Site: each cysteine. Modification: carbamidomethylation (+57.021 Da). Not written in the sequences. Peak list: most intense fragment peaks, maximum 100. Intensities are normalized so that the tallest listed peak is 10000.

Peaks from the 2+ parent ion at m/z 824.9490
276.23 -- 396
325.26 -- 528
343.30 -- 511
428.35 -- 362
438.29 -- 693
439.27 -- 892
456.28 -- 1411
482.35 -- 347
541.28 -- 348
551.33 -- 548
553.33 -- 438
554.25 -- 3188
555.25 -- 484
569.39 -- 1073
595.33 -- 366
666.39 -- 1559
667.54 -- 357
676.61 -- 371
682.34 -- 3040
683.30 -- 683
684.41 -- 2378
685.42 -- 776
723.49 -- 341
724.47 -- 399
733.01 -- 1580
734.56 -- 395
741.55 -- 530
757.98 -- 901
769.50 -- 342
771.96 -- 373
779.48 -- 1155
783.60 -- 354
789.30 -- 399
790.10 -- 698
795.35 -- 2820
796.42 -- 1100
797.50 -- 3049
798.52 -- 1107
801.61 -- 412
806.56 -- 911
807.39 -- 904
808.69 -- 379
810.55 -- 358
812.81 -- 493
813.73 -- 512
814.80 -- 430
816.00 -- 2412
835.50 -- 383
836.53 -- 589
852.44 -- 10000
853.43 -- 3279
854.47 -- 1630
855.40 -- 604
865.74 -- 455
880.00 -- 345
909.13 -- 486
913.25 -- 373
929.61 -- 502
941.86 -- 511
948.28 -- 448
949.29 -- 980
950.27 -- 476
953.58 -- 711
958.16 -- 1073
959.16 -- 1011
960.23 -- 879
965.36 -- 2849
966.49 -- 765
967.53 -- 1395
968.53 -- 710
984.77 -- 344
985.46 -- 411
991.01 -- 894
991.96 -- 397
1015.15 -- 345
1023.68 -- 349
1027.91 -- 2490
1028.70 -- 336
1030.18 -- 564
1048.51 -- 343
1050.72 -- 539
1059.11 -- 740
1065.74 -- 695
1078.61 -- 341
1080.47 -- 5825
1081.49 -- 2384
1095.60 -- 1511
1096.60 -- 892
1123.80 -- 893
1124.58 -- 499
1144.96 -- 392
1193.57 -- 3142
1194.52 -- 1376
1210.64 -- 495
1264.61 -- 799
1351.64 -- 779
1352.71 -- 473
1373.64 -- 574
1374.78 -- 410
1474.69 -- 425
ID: IALSAIDLGLQDYTR [confident]
Intensity explained: 68% | Cleavages seen: 13 of 14 | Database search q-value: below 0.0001 | Neutral mass: 1647.883 Da
Peak identities: 276.23 [y2], 439.27 [y3], 554.25 [y4], 682.34 [y5], 795.35 [y6], 852.44 [y7], 965.36 [y8], 1080.47 [y9], 1193.57 [y10], 1264.61 [y11], 1351.64 [y12], 733.01 [y13++], 456.28 [b5], 569.39 [b6], 684.41 [b7], 797.50 [b8], 967.53 [b10], 1095.60 [b11], 1210.64 [b12], 1373.64 [b13], 1474.69 [b14], 438.29 [b5-H2O], 551.33 [b6-H2O], 666.39 [b7-H2O], 779.48 [b8-H2O], 836.53 [b9-H2O], 1078.61 [b11-NH3], 428.35 [a5], 769.50 [a8], 816.00 [parent-H2O++], 555.25 [y4 13C], 667.54 [b7-H2O 13C], 683.30 [y5 13C], 685.42 [b7 13C], 796.42 [y6 13C], 798.52 [b8 13C], 853.43 [y7 13C], 966.49 [y8 13C], 968.53 [b10 13C], 1081.49 [y9 13C], 1096.60 [b11 13C], 1194.52 [y10 13C], 1352.71 [y12 13C], 1374.78 [b13 13C]

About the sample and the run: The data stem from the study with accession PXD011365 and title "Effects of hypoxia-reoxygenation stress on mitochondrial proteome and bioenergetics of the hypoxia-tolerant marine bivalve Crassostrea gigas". The sample was sourced from Magallana gigas. Experimental condition: material: gill mitochondria; extract: phosphoprotein-enriched mitochondrial proteins. Proteolysis: trypsin. Fragment masses are of low resolution, good to about 0.5 m/z.